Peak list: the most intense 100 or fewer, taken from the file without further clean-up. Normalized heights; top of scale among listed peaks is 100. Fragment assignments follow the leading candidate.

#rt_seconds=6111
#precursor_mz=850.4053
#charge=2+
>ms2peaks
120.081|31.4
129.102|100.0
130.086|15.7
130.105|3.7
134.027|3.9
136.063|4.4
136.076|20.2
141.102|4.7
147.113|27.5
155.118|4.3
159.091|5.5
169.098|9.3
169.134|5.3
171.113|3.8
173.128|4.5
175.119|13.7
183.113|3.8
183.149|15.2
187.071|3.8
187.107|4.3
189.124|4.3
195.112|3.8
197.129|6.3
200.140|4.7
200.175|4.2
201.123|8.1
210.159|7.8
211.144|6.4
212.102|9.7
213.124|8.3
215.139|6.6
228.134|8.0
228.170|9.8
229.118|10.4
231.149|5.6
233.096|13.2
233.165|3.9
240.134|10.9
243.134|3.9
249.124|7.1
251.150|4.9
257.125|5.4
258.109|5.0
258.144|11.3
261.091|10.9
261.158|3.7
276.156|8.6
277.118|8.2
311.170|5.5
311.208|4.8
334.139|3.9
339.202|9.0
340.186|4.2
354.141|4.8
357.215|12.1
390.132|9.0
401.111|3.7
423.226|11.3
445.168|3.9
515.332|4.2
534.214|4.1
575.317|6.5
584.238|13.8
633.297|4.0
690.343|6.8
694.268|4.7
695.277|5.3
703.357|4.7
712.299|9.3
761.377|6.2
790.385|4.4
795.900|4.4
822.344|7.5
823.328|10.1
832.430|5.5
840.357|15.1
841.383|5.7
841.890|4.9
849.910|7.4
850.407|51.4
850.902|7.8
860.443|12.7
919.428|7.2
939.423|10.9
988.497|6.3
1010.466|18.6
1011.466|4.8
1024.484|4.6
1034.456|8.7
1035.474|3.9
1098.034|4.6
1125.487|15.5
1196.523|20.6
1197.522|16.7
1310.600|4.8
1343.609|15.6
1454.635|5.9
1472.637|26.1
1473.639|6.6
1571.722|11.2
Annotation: 147.113 y1, 276.156 y2, 423.226 y3, 712.299 y5, 840.357 y6, 939.423 y7, 1010.466 y8, 1125.487 y9, 1196.523 y10, 1343.609 y11, 1472.637 y12, 1571.722 y13, 228.170 b2, 357.215 b3, 575.317 b5, 690.343 b6, 761.377 b7, 860.443 b8, 988.497 b9, 129.102 y1-H2O, 130.086 y1-NH3, 258.144 y2-H2O, 695.277 y5-NH3, 822.344 y6-H2O, 823.328 y6-NH3, 1454.635 y12-H2O, 210.159 b2-H2O, 211.144 b2-NH3, 339.202 b3-H2O, 340.186 b3-NH3, 200.175 a2, 841.383 precursor-H2O++, 850.407 precursor++, 171.113 internal-AV, 187.071 internal-AD, 200.140 internal-VQ-CO, 201.123 internal-VE-CO, 228.134 internal-VQ, 229.118 internal-VE, 249.124 internal-EF-CO, 258.109 internal-QQ(deam), 277.118 internal-EF, 334.139 internal-FAD, 120.081 immonium F, 130.105 y1-H2O isotope, 841.890 precursor-H2O++ isotope, 850.902 precursor++ isotope, 1011.466 y8 isotope, 1197.522 y10 isotope, 1473.639 y12 isotope
Candidate sequences:
- KVEFADAVQQ(deam)C(cam)FEK - 0.80
Precursor neutral mass: 1698.796 Da

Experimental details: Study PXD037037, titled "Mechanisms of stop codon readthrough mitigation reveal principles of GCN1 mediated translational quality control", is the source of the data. Species in the dataset: Caenorhabditis elegans and Homo sapiens. enzyme=trypsin. The mass spectrometer used was Q Exactive HF, with HCD as the fragmentation method.